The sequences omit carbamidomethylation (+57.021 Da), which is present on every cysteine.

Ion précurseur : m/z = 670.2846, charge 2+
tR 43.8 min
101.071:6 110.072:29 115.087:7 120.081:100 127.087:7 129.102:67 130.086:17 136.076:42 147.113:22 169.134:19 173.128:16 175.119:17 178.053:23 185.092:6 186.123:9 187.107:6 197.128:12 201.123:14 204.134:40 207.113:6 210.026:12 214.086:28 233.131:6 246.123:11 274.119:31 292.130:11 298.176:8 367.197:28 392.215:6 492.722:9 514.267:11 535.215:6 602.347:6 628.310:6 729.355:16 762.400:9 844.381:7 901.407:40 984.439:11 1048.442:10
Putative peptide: GSFM[Oxidation]GDTNFYGK, 99%
Modified residues: oxidation on M4
Calculated monoisotopic mass: 1338.5551 Da
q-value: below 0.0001
Protein match: methylmalonate-semialdehyde dehydrogenase (CoA acylating) (DPMN_094828, A0A9D4L5R8)
Protein positions: 477-488
Taxon: Dreissena polymorpha
Measured neutral mass: 1338.555 Da
Peaks accounted for: 147.113 y1; 204.134 y2; 367.197 y3; 514.267 y4; 628.310 y5; 729.355 y6; 844.381 y7; 901.407 y8; 1048.442 y9; 292.130 b3; 129.102 y1-H2O; 130.086 y1-NH3; 186.123 y2-H2O; 187.107 y2-NH3; 984.439 y9-CH4SO; 274.119 b3-H2O; 120.081 Imm-F; 136.076 Imm-Y

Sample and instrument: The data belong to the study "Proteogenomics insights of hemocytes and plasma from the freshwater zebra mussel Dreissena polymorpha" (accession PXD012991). The sample is from Dreissena polymorpha. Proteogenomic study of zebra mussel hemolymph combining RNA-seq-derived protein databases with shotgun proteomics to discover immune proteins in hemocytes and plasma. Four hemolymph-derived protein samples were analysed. Proteins run briefly into SDS-PAGE, excised as a single band, trypsin digested; peptides analysed by LC-MS/MS on a Q Exactive HF. The proteins had been digested by trypsin.